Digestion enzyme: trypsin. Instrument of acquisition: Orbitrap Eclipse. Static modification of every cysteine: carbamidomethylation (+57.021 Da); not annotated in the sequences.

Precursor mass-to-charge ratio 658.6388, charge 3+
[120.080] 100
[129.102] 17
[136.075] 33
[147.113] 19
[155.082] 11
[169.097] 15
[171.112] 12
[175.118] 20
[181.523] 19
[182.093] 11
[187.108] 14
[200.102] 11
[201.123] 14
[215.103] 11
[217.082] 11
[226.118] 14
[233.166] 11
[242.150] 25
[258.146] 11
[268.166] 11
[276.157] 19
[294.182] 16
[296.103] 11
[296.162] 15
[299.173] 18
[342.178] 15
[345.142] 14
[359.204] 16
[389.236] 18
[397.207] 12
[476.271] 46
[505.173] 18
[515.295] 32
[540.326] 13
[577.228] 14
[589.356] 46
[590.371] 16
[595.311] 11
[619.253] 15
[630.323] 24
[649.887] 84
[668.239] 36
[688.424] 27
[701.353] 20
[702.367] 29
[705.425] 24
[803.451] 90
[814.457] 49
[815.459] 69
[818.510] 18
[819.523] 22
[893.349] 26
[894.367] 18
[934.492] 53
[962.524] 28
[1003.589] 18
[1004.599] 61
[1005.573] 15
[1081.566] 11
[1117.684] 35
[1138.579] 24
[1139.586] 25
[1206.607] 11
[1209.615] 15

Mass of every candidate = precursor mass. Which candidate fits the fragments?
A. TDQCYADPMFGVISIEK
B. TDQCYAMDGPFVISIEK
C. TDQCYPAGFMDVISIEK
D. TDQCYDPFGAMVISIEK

Answer C: TDQCYPAGFMDVISIEK. Matched ions (b and y): 10 for A, 10 for B, 16 for C and 10 for D.

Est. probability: 99%
What each peak is: imm(F) (120.080); y1-H2O (129.102); imm(Y) (136.075); y1 (147.113); b2 (217.082); int PAG (226.118); y2-H2O (258.146); y2 (276.157); b3 (345.142); y3 (389.236); y4 (476.271); b4 (505.173); y5 (589.356); int PAGFMD (619.253); b5 (668.239); y6 (688.424); y7 (803.451); b8 (893.349); y8 (934.492); y9 (1081.566); y10 (1138.579); y10 iso1 (1139.586); y11 (1209.615)